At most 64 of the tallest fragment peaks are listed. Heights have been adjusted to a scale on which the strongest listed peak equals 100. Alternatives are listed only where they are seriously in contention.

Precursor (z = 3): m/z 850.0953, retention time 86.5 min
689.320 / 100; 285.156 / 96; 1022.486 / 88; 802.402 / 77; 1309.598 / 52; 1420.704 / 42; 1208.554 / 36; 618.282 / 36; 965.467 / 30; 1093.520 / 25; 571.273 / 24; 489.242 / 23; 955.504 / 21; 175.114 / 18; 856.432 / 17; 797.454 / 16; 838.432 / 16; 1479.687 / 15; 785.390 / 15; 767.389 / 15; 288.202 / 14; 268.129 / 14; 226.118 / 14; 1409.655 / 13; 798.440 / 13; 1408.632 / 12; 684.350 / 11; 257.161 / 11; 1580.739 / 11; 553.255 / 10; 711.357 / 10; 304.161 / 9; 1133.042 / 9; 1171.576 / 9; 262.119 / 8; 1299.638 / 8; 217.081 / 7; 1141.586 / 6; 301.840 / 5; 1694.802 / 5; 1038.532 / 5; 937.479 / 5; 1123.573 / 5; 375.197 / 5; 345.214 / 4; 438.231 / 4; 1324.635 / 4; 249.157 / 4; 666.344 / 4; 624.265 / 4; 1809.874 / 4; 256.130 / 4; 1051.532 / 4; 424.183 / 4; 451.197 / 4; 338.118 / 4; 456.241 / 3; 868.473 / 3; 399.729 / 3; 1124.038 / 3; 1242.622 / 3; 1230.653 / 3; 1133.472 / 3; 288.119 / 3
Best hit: NGLPGTSLDLTAVTDAGYLAENAER
Reliability: 90%
Also possible: none close
Chemical formula: C108H174N30O41
Calculated mass: 2547.2453 Da
Explained intensity: 65%
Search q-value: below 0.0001
Protein match: Polyketide synthase protein (SMACR_07685, A0A8S8ZY07)
Position in protein: 2165-2189
Protein's organism: Sordaria macrospora
Precursor neutral mass: 2547.264 Da
Matched peaks:
m/z 217.081: int. TD
m/z 256.130: int. PGT
m/z 257.161: a3
m/z 268.129: b3-NH3
m/z 285.156: b3
m/z 288.119: int. TDA
m/z 304.161: y2
m/z 375.197: y3
m/z 456.241: int. PGTSL
m/z 489.242: y4
m/z 571.273: int. PGTSLD
m/z 618.282: y5
m/z 689.320: y6
m/z 802.402: y7
m/z 965.467: y8
m/z 1022.486: y9
m/z 1051.532: b11-H2O
m/z 1093.520: y10
m/z 1123.573: b12-NH3
m/z 1124.038: y22-NH3++
m/z 1208.554: y11
m/z 1309.598: y12
m/z 1479.687: y14
m/z 1580.739: y15

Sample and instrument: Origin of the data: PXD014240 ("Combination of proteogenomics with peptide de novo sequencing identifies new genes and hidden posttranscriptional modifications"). Species of origin: Sordaria macrospora. Experimental condition: strain: R19027 (wild type); genotype: wild type; genome: PRJNA391581; material: mycelium; time: 7 days; medium: BMM liquid medium; method: trypsin digestion, pH 8. For digestion, trypsin was used.